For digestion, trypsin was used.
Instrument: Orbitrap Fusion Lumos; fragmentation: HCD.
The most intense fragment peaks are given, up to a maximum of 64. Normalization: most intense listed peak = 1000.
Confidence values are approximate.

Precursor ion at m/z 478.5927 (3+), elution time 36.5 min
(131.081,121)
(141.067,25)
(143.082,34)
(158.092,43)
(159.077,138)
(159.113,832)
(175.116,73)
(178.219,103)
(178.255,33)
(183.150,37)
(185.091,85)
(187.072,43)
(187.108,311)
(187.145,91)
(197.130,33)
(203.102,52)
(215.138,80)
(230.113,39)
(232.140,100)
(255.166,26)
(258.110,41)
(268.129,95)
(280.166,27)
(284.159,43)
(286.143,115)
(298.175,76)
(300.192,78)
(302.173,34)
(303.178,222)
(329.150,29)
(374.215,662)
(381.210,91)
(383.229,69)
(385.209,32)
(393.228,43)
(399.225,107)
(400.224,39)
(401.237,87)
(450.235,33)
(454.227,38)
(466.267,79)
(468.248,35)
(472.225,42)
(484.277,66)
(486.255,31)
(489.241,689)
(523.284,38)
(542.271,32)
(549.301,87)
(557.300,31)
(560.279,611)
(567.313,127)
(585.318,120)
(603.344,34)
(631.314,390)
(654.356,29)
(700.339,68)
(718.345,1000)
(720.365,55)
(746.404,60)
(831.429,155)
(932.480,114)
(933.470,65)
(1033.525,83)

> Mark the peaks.
y1 175.116
y2 232.140
y3 303.178
y4 374.215
y5 489.241
y6 560.279
y7 631.314
y8 718.345
y9 831.429
y10 932.480
y11 1033.525
b2 187.108
b3 300.192
b4 401.237
y1-NH3 158.092
y6-H2O 542.271
y8-H2O 700.339
b4-H2O 383.229
b5-H2O 484.277
b6-H2O 585.318
a2 159.113
internal SA-CO 131.081
internal SA-H2O 141.067
internal AA 143.082
internal SA 159.077
internal TT-H2O 185.091
internal AD 187.072
internal IT-CO 187.145
internal IT-H2O 197.130
internal TT 203.102
internal IT 215.138
internal SAA 230.113
internal AAD 258.110
internal TIS-H2O 284.159
internal TIS 302.173

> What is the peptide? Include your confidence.
SVITTTISAADAAGR
Certainty: confident

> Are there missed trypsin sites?
Count: 0.